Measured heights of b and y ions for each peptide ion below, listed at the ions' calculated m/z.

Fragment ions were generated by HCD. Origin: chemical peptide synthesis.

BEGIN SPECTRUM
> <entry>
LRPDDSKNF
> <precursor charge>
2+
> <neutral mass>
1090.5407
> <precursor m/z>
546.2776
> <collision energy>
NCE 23
m/z & relative abundance & assignment \\
166.0863 & 7 & y1+ \\
270.1924 & 12 & b2+ \\
280.1292 & 66 & y2+ \\
406.7167 & 25 & b7++ \\
408.2242 & 4 & y3+ \\
463.7382 & 74 & b8++ \\
482.2722 & 20 & b4+ \\
495.2562 & 39 & y4+ \\
597.2991 & 64 & b5+ \\
610.2831 & 13 & y5+ \\
684.3311 & 26 & b6+ \\
812.4261 & 100 & b7+ \\
822.3629 & 4 & y7+ \\
END SPECTRUM

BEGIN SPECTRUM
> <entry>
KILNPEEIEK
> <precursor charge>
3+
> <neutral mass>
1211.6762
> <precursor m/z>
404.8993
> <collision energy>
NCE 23
m/z & relative abundance & assignment \\
147.1128 & 15 & y1+ \\
235.1603 & 1 & b4++ \\
242.1863 & 6 & b2+ \\
276.1554 & 12 & y2+ \\
283.6867 & 3 & b5++ \\
348.2080 & 2 & b6++ \\
355.2704 & 20 & b3+ \\
372.6924 & 100 & y6++ \\
389.2395 & 17 & y3+ \\
429.7138 & 2 & y7++ \\
469.3133 & 56 & b4+ \\
518.2820 & 77 & y4+ \\
566.3661 & 10 & b5+ \\
647.3246 & 18 & y5+ \\
744.3774 & 12 & y6+ \\
824.4512 & 4 & b7+ \\
END SPECTRUM

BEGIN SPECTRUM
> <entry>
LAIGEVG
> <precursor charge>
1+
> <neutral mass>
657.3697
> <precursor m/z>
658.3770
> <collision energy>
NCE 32
m/z & relative abundance & assignment \\
175.1077 & 66 & y2+ \\
185.1284 & 100 & b2+ \\
298.2125 & 21 & b3+ \\
355.2340 & 23 & b4+ \\
361.1718 & 15 & y4+ \\
474.2558 & 28 & y5+ \\
484.2766 & 56 & b5+ \\
583.3450 & 16 & b6+ \\
END SPECTRUM

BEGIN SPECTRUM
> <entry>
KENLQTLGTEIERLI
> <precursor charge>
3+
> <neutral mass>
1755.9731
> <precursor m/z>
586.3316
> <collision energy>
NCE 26
m/z & relative abundance & assignment \\
132.1019 & 13 & y1+ \\
245.1860 & 7 & y2+ \\
307.1689 & 11 & b5++ \\
322.2105 & 11 & y5++ \\
357.6927 & 28 & b6++ \\
372.1878 & 4 & b3+ \\
386.7318 & 4 & y6++ \\
401.2871 & 20 & y3+ \\
414.2347 & 4 & b7++ \\
437.2556 & 15 & y7++ \\
442.7455 & 9 & b8++ \\
465.7664 & 7 & y8++ \\
485.2718 & 13 & b4+ \\
493.2693 & 11 & b9++ \\
522.3084 & 4 & y9++ \\
530.3297 & 80 & y4+ \\
557.7906 & 4 & b10++ \\
572.8323 & 4 & y10++ \\
613.3304 & 26 & b5+ \\
614.3326 & 7 & b11++ \\
643.4138 & 100 & y5+ \\
714.3781 & 65 & b6+ \\
756.9045 & 20 & b13++ \\
772.4564 & 46 & y6+ \\
813.4465 & 22 & b14++ \\
827.4622 & 33 & b7+ \\
873.5040 & 22 & y7+ \\
884.4836 & 22 & b8+ \\
930.5255 & 85 & y8+ \\
985.5313 & 9 & b9+ \\
1043.6095 & 4 & y9+ \\
1114.5739 & 13 & b10+ \\
1144.6572 & 2 & y10+ \\
END SPECTRUM

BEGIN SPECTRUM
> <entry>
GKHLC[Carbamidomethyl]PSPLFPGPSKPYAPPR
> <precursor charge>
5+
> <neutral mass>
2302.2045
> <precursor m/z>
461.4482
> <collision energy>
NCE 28
m/z & relative abundance & assignment \\
175.1190 & 10 & y1+ \\
186.1237 & 2 & b2+ \\
272.1717 & 3 & y2+ \\
338.1907 & 5 & y9+++ \\
347.1787 & 5 & b6++ \\
350.6925 & 7 & y6++ \\
369.2245 & 17 & y3+ \\
389.5487 & 62 & y11+++ \\
390.6947 & 17 & b7++ \\
414.7400 & 4 & y7++ \\
431.2254 & 3 & b12+++ \\
436.2667 & 4 & b4+ \\
438.5715 & 2 & y12+++ \\
439.2211 & 43 & b8++ \\
440.2616 & 7 & y4+ \\
458.2560 & 3 & y8++ \\
495.7631 & 56 & b9++ \\
506.7823 & 37 & y9++ \\
535.2931 & 49 & y10++ \\
569.2973 & 15 & b10++ \\
583.8195 & 100 & y11++ \\
596.2973 & 6 & b5+ \\
603.3250 & 8 & y5+ \\
623.3223 & 1 & y17+++ \\
657.3537 & 2 & y12++ \\
693.3501 & 6 & b6+ \\
700.3777 & 89 & y6+ \\
780.3821 & 7 & b7+ \\
828.4727 & 4 & y7+ \\
915.5047 & 6 & y8+ \\
990.5189 & 7 & b9+ \\
1012.5574 & 2 & y9+ \\
1069.5789 & 4 & y10+ \\
END SPECTRUM

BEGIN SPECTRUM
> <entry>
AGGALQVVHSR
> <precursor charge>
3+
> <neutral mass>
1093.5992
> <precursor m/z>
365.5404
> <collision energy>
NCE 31
m/z & relative abundance & assignment \\
129.0659 & 40 & b2+ \\
175.1190 & 85 & y1+ \\
186.0873 & 40 & b3+ \\
200.1086 & 6 & y3++ \\
249.6428 & 4 & y4++ \\
257.1244 & 6 & b4+ \\
262.1510 & 26 & y2+ \\
299.1770 & 18 & y5++ \\
363.2063 & 9 & y6++ \\
370.2085 & 3 & b5+ \\
399.2099 & 51 & y3+ \\
419.7483 & 19 & y7++ \\
455.2669 & 5 & y8++ \\
483.7776 & 4 & y9++ \\
498.2783 & 87 & y4+ \\
512.2883 & 10 & y10++ \\
597.3467 & 100 & y5+ \\
725.4053 & 83 & y6+ \\
838.4894 & 15 & y7+ \\
END SPECTRUM

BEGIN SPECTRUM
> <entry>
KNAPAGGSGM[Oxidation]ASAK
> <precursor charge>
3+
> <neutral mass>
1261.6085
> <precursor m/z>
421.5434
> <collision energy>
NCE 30
m/z & relative abundance & assignment \\
147.1128 & 95 & y1+ \\
206.1212 & 32 & b4++ \\
218.1499 & 11 & y2+ \\
241.6397 & 14 & b5++ \\
243.1452 & 8 & b2+ \\
262.1309 & 5 & y5++ \\
270.1505 & 22 & b6++ \\
290.6416 & 11 & y6++ \\
298.6612 & 11 & b7++ \\
305.1819 & 32 & y3+ \\
314.1823 & 100 & b3+ \\
334.1576 & 19 & y7++ \\
376.2191 & 76 & y4+ \\
411.2350 & 54 & b4+ \\
482.2722 & 51 & b5+ \\
510.7426 & 11 & y12++ \\
523.2545 & 38 & y5+ \\
539.2936 & 35 & b6+ \\
580.2759 & 86 & y6+ \\
596.3151 & 46 & b7+ \\
667.3079 & 35 & y7+ \\
683.3471 & 11 & b8+ \\
724.3294 & 19 & y8+ \\
781.3509 & 30 & y9+ \\
852.3880 & 8 & y10+ \\
END SPECTRUM

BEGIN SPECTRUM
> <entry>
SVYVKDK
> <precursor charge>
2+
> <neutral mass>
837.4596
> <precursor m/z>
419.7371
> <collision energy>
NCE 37
m/z & relative abundance & assignment \\
147.1128 & 24 & y1+ \\
187.1077 & 36 & b2+ \\
262.1397 & 100 & y2+ \\
326.6869 & 8 & y5++ \\
350.1711 & 6 & b3+ \\
376.2211 & 1 & y6++ \\
390.2347 & 99 & y3+ \\
489.3031 & 48 & y4+ \\
652.3665 & 57 & y5+ \\
751.4349 & 1 & y6+ \\
END SPECTRUM

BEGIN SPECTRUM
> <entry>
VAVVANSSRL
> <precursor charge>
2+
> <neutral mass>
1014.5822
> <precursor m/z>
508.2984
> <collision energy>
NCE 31
m/z & relative abundance & assignment \\
171.1128 & 65 & b2+ \\
270.1812 & 51 & b3+ \\
288.2030 & 3 & y2+ \\
369.2496 & 6 & b4+ \\
373.7114 & 4 & y7++ \\
375.2350 & 4 & y3+ \\
423.2456 & 4 & y8++ \\
440.2867 & 2 & b5+ \\
458.7642 & 2 & y9++ \\
462.2671 & 11 & y4+ \\
576.3100 & 35 & y5+ \\
647.3471 & 100 & y6+ \\
746.4155 & 79 & y7+ \\
845.4839 & 35 & y8+ \\
916.5211 & 13 & y9+ \\
END SPECTRUM